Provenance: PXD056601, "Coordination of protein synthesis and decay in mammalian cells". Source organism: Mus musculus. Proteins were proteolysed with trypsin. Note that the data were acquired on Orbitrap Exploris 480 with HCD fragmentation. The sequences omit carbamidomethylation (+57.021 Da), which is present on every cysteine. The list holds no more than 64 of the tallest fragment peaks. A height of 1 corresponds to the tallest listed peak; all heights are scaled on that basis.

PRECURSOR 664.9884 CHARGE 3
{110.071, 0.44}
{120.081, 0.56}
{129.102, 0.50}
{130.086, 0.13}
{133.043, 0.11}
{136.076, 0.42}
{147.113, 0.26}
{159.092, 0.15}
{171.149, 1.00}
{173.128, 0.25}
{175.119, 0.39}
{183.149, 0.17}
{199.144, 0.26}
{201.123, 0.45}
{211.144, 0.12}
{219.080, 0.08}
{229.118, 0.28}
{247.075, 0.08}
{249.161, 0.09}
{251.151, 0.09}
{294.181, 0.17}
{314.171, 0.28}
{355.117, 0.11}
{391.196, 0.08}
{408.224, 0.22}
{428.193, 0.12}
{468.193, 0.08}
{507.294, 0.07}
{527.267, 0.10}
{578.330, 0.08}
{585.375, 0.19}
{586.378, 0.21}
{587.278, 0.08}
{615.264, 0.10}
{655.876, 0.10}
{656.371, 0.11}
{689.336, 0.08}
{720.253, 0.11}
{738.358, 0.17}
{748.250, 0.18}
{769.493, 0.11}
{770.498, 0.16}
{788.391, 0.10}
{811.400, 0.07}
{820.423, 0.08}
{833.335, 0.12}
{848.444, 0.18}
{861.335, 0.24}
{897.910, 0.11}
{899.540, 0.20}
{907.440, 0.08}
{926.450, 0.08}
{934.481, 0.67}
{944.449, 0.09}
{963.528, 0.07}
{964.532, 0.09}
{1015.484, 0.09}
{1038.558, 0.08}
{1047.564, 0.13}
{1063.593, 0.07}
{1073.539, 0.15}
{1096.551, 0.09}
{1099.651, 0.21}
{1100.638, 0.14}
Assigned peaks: 110.071: imm H, 120.081: imm F, 129.102: y1-18, 130.086: y1-17, 133.043: imm C(cam), 147.113: y1, 171.149: a2, 199.144: b2, 294.181: y2, 314.171: b3, 355.117: int(GCH), 391.196: y3-17, 408.224: y3, 428.193: int(PVCA), 507.294: y4, 527.267: int(PVCAV), 578.330: y5, 738.358: y6, 897.910: y15^2+, 934.481: y8, 1047.564: y9
Peptide candidates:
#1 VVDMFGCHLPVCAVNFK (0.99)
Monoisotopic mass: 1991.9420 Da | Error: +0.7 ppm | Matched intensity: 47% | Bond coverage: 10 of 16 | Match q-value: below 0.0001 | Protein: Chitobiosyldiphosphodolichol beta-mannosyltransferase (Alg1, Q921Q3) | Species: Mus musculus | Measured neutral mass: 1991.943 Da